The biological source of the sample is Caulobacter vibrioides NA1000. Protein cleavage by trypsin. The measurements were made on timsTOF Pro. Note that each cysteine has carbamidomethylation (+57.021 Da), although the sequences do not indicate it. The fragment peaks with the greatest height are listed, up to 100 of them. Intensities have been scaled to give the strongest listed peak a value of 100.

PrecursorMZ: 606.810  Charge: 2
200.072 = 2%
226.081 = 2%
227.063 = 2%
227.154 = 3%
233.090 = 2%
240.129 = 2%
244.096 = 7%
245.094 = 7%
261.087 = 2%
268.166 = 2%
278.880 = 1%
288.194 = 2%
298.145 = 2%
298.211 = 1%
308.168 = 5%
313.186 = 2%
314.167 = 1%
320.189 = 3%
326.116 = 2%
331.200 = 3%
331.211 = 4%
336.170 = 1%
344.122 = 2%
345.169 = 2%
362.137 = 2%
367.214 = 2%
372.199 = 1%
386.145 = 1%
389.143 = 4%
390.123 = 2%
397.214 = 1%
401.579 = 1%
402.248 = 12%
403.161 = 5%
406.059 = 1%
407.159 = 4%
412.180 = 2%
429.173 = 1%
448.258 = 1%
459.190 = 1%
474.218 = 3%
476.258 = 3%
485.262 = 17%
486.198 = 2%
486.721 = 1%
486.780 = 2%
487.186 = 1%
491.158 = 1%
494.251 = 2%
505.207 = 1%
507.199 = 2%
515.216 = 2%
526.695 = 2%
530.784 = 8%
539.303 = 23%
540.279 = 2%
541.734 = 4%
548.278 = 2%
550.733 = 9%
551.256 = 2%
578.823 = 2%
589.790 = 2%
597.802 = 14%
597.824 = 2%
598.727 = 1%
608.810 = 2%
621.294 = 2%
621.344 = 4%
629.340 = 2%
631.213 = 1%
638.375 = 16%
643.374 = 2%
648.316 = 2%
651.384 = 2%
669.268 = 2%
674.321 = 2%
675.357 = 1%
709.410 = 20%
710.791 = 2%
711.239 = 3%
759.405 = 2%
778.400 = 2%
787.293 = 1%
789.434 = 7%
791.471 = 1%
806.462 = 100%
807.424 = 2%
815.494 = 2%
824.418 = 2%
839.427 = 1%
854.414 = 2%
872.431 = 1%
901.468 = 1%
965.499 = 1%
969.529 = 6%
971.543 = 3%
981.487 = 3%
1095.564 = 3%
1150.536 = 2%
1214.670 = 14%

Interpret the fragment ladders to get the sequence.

The neutral mass of the precursor (m/z 606.810, 2+) is 1211.605 Da.

The y series is read from the C-terminus and starts from water plus a proton (19.018):
y? 331.211: +312.193 = tentatively R + R
y? 402.248: +71.037 = A
y? 539.303: +137.055 = H
y? 638.375: +99.072 = V
y? 709.410: +71.035 = A
y? 806.462: +97.052 = P
y? 969.529: +163.067 = Y
From the final y ion to the full peptide (MH+): 243.08 = a gap that may be D + Q, or E + N, or G + W (this step gives no order)

b series, N-terminal end first, starting from the mass of a proton (1.007):
b2 244.096: +243.089 = a gap that may be D + Q, or E + N, or G + W (this step gives no order)
b3 407.159: +163.063 = Y
b? 674.321: +267.162 = a gap, left open
b? 981.487: +307.166 = a gap, left open
What remains between the final b ion and the whole peptide (MH+, less water)? 213.12 = a gap that may be G + R, or N + V (this step gives no order)

From b 981.487, y 331.211 and the neutral mass: 99.08 = V

The steps fix {243.089}YPAVHAV{213.12}, where a mass stands for residues that they leave open.

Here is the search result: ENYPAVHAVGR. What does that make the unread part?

Gap 243.089 -> EN (243.086)
Gap 213.12 -> GR (213.123)
Peptide mass: 1211.605 Da (calculated).

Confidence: high
Assignments: 806.462 y(8) | 539.303 y(5) | 709.410 y(7) | 485.262 y(9)^2 | 638.375 y(6) | 597.802 precursor-18^2 | 402.248 y(4) | 789.434 y(8)-17 | 244.096 b(2) | 969.529 y(9) | 407.159 b(3) | 389.143 b(3)-18 | 331.211 y(3) | 621.344 y(6)-17 | 981.487 b(9) | 486.198 b(4)-18 | 227.063 b(2)-17 | 390.123 b(3)-17 | 268.166 int PAV | 226.081 b(2)-18 | 674.321 b(6) | 487.186 b(4)-17